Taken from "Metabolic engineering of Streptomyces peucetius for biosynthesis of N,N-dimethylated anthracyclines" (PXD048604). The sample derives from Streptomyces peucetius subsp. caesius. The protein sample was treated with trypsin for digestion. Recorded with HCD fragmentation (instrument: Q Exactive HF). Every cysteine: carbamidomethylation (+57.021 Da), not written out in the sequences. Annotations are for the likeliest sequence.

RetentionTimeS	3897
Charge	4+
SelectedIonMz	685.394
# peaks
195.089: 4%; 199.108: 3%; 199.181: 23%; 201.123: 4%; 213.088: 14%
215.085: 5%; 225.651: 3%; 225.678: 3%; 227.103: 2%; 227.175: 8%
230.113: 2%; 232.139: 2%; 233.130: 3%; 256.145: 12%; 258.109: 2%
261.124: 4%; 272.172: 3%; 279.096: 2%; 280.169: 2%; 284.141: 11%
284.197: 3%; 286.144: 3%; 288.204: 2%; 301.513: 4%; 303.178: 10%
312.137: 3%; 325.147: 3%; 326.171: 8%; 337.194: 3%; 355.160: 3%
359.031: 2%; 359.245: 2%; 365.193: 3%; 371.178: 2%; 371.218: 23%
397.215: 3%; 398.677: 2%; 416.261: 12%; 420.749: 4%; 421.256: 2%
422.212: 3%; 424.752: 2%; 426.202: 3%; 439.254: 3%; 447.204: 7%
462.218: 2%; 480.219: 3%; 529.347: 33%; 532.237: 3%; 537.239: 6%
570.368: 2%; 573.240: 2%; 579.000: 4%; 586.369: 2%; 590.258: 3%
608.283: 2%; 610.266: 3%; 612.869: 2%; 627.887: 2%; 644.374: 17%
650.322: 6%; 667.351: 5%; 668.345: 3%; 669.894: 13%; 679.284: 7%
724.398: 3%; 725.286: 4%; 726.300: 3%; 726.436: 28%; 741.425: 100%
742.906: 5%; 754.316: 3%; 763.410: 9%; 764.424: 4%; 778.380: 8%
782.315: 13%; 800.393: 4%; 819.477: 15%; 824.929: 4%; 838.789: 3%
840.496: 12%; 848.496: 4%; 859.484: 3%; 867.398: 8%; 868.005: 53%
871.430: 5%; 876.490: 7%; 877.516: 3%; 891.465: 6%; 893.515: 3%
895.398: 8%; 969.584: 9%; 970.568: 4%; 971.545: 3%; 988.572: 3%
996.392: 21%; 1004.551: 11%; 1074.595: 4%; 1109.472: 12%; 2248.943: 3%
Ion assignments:
| m/z | ion |
|---|---|
| 288.204 | y2 +LR |
| 969.584 | y9 |
| 612.869 | y11++ +VR |
| 669.894 | y12++ +N |
| 726.436 | y13++ +L |
| 819.477 | y14++ +W |
| 868.005 | y15++ +P |
| 579.000 | y15+++ |
| 988.572 | y17++ +LQ |
| 1074.595 | y19++ +GD |
| 227.175 | b2 +LL |
| 284.197 | b3 +G |
| 763.410 | b8 |
| 876.490 | b9 +L |
| 1004.551 | b10 +Q |
| 859.484 | y15-NH3++ |
| 199.181 | a2 |
| 848.496 | a9 |
| 326.171 | int PEV |
| 365.193 | int GLGH |
ID: LLGLGHGDLQPWLNVRPEVATALLR
Conf.: 99%
PTMs: none
Monoisotopic mass: 2737.5392 Da
Explained intensity: 29%
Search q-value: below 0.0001
Source protein: Crp/Fnr family transcriptional regulator (OGH68_20050, A0ABY6I947)
Location: 101-125
Organism: Streptomyces peucetius
Residues the ladder does not order: L4-H6, G7-D8, V15-R16, P17-L23, L24-R25